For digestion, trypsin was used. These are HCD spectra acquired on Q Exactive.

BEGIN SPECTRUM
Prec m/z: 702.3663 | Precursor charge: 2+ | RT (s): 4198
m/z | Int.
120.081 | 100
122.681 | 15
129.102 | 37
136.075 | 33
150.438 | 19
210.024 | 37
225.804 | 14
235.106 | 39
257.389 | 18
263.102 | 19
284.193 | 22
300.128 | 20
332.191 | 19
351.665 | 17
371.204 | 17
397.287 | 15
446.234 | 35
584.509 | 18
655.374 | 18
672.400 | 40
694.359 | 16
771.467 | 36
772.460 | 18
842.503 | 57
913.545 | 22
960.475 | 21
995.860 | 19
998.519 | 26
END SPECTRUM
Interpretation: FDNNAAVLLNANK 99%
Mods: none
Calculated mass: 1402.7205 Da
Intensity explained: 60%
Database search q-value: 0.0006
Residues the ladder does not order: F1-D2, A11-K13
Annotated peaks:
ion	m/z
F immonium	120.08
y1-18	129.10
a2	235.11
b2	263.10
int AVL	284.19
int NNA	300.13
y3	332.19
y4	446.23
y6-17	655.37
y6	672.40
y7	771.47
y8	842.50
y9	913.55